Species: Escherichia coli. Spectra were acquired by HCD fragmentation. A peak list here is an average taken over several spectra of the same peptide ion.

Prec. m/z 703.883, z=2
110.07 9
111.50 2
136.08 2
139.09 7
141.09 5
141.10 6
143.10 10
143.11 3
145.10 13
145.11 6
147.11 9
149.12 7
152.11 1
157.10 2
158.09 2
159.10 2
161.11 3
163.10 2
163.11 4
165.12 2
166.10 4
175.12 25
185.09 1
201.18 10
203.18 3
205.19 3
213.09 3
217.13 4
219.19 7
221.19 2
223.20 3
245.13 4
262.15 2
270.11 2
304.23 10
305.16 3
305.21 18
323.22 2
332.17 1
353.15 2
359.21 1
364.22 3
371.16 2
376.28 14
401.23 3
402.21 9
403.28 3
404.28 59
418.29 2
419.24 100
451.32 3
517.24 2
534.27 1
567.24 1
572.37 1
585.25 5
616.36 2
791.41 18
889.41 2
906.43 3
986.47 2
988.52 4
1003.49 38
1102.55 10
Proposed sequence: (itraq8)-VPDGTVDPFR (99%)
Modifications: an iTRAQ 8-plex tag on the N-terminus
Formula: C56[13C]7H99N16[15N]O19
Calculated mass: 1405.7508 Da
Explained intensity: 66%
Backbone bonds with an ion: 6 of 9
Organism: Escherichia coli
Annotation: y1-17 (158.09), y1 (175.12), internal PD-28 (185.09), internal PD (213.09), internal PF-28 (217.13), internal PF (245.13), internal PDG (270.11), y2-17 (305.16), cleaved tag (305.21), internal PDGT (371.16), a1 (376.28), y3-18 (401.23), y3-17 (402.21), b1 (404.28), y3 (419.24), y4-17 (517.24), y4 (534.27), internal PDGTVD (585.25), b3 (616.36), y7 (791.41), y8-17 (889.41), y8 (906.43), y9-17 (986.47), b7 (988.52), y9 (1003.49)